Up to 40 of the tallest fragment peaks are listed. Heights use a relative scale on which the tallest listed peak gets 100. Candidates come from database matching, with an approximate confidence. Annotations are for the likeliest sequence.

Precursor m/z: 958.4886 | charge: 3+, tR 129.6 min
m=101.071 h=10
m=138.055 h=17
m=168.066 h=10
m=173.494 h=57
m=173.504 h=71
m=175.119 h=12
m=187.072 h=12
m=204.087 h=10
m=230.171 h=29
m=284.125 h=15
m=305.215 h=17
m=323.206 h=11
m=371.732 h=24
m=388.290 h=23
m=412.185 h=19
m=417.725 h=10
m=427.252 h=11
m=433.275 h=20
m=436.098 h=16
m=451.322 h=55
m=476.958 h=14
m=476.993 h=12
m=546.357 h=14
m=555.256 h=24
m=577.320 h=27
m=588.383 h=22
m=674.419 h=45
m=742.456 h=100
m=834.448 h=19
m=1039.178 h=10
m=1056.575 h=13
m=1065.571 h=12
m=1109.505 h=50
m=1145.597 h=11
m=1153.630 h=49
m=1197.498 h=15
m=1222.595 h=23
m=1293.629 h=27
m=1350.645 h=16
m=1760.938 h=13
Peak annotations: y1 +K[+304.2071] at 451.32; y2 +H at 588.38; y3^2 +G at 323.21; y4 +P at 742.46; y4^2 at 371.73; y7 +GEQ at 1056.58; y8 +P at 1153.63; y8^2 at 577.32; b1 +[+304.2071]-Q at 433.28; b2 +L at 546.36; b3 +Q at 674.42; b4 +C[+57.0215] at 834.45; b6 +C[+57.0215]D at 1109.51; b7 +L at 1222.60; b8 +A at 1293.63; b9 +G at 1350.65; y5-NH3^2 at 427.25; GE internal at 187.07; EPG internal at 284.13; QEPG internal at 412.19; C[+57.0215]C[+57.0215]D internal at 436.10; Q immonium at 101.07; cleaved tag at 305.22
Rank 1: [+304.2071]-QLQC[+57.0215]C[+57.0215]DLAGLQEPGEQPGHK[+304.2071]
Confidence: very high, 99%
Other possibilities: n/a
Calculated monoisotopic mass: 2872.4457 Da
Mass error: -0.6 ppm
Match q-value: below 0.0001

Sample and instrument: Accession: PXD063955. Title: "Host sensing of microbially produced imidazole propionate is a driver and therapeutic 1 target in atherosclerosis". The sample originates from Mus musculus. The digestion used trypsin. Instrument = Orbitrap Fusion; fragmentation = HCD.